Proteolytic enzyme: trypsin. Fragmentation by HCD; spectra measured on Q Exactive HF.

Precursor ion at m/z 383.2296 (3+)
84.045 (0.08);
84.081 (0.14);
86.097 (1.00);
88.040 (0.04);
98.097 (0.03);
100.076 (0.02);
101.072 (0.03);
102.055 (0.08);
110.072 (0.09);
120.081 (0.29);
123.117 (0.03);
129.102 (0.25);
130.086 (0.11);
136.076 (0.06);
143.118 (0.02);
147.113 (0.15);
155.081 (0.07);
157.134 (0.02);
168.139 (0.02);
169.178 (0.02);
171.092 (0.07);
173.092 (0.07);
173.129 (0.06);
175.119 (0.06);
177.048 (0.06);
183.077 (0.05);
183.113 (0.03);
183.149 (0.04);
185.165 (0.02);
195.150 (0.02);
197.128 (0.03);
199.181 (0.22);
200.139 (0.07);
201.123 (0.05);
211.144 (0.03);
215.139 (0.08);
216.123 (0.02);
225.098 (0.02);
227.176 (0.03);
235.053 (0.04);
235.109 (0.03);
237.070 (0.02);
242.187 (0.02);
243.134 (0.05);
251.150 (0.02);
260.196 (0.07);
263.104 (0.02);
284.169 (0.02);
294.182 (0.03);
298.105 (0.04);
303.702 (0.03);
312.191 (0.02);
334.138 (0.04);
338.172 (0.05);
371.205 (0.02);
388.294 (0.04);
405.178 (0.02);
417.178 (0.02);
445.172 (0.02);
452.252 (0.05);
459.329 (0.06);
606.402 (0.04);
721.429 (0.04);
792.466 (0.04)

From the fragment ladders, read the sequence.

The precursor at m/z 383.2296, charge 3+, has a neutral mass of 1146.667 Da.

Start at 19.018 (water plus a proton) and follow the y series from the C-terminus:
y1 147.113: +128.095 = K
y2 260.196: +113.083 = L/I
y3 388.294: +128.098 = K
y4 459.329: +71.035 = A
y5 606.402: +147.073 = F
y6 721.429: +115.027 = D
y7 792.466: +71.037 = A
Delta mass, final y ion to intact peptide (MH+): 355.21 = a gap (residues unknown)

Combined: [gap 355.21]ADFAKLK. These steps give only the mass of each gap. Any L could be I.

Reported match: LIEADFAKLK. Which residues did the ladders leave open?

- LIE: calculated 355.211, observed 355.21
Whole peptide: calculated 1146.665 Da, measured 1146.667.

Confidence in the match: 99%
Peaks accounted for:
147.113: y1
260.196: y2
388.294: y3
459.329: y4
606.402: y5
303.702: y5^2
721.429: y6
792.466: y7
227.176: b2
129.102: y1-H2O
130.086: y1-NH3
242.187: y2-H2O
452.252: y8-H2O^2
199.181: a2
200.139: internal-AK
215.139: internal-IE-CO
235.109: internal-DF-CO
243.134: internal-IE
263.104: internal-DF
334.138: internal-ADF
405.178: internal-ADFA
84.045: E-H2O immonium
84.081: K-NH3 immonium
86.097: L/I immonium
88.040: D immonium
102.055: E immonium
120.081: F immonium